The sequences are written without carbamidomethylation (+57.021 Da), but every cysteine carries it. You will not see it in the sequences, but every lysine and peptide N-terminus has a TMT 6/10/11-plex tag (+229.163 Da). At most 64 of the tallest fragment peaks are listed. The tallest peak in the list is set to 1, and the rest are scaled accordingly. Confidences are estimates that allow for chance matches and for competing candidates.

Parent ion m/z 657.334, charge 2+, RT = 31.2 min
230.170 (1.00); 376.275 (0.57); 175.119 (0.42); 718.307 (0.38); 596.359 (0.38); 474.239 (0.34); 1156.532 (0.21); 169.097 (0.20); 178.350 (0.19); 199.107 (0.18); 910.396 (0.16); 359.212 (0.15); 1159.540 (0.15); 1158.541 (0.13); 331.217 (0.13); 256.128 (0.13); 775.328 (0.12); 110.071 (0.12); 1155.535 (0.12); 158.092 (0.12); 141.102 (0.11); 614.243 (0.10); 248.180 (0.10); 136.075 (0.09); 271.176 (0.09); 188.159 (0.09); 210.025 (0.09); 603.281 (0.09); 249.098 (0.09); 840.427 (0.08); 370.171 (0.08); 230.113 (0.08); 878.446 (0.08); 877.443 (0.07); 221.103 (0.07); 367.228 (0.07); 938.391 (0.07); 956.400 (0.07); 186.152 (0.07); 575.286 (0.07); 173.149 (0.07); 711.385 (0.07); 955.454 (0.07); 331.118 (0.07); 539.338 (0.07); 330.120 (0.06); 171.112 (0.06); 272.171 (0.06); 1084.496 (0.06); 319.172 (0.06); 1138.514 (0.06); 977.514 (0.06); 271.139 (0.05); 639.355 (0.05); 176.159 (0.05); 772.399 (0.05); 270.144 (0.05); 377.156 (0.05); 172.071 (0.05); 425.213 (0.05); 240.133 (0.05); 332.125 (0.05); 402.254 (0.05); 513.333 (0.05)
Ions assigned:
376.28,y1
539.34,y2
596.36,y3
711.39,y4
840.43,y5
955.45,y6
359.21,b1
474.24,b2
603.28,b3
718.31,b4
775.33,b5
938.39,b6
331.22,a1
575.29,a3
910.40,a6
136.08,immonium Y
230.17,cleaved tag
Putative peptide: EDEDGYK (prob. 0.99)
PTMs: only the fixed ones; Explained intensity: 47%; Backbone bonds with an ion: 6 of 6; Precursor neutral mass: 1312.653 Da; Order not fixed by the main ion series: none

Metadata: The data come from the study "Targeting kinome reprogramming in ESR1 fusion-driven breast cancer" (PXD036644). Species in the dataset: Homo sapiens and Mus musculus. Experimental condition: material: patient-derived xenograft tumor; clinical group: ER-positive breast cancer; fraction: 04. Protease used: trypsin. Fragmentation was carried out by HCD, with LTQ Orbitrap as the instrument.